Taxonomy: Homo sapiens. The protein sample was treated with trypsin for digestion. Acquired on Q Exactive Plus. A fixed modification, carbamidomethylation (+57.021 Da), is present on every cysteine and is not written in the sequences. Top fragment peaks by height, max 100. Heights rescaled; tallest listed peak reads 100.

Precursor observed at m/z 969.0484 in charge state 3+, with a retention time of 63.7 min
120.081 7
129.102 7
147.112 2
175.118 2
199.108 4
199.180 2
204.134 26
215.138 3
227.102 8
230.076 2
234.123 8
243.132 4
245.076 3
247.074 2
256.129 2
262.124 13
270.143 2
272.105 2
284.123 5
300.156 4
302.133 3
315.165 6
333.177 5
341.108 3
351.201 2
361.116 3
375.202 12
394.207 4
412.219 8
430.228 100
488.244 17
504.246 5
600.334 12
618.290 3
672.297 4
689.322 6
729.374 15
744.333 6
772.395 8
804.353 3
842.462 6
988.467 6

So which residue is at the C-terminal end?
Lysine, symbol K.

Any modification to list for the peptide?
Yes, report phosphorylation on S9.

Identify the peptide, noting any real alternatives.
1. NFLENADDS[Phospho]DEDEENDMIEGIPEGK (almost certain)

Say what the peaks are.
147.11 [y1+], 204.13 [y2+], 333.18 [y3+], 430.23 [y4+], 600.33 [y6+], 729.37 [y7+], 842.46 [y8+], 375.20 [b3+], 504.25 [b4+], 618.29 [b5+], 689.32 [b6+], 804.35 [b7+], 129.10 [y1-H2O+], 315.17 [y3-H2O+], 412.22 [y4-H2O+], 672.30 [b6-NH3+], 234.12 [a2+], 199.11 [int PE-CO], 215.14 [int LE-CO], 227.10 [int PE], 230.08 [int ND], 243.13 [int LE], 245.08 [int DE], 247.07 [int DM], 284.12 [int PEG], 300.16 [int IEG], 361.12 [int NDM], 120.08 [imm(F)]

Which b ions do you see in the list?
b3, b4, b5, b6 and b7.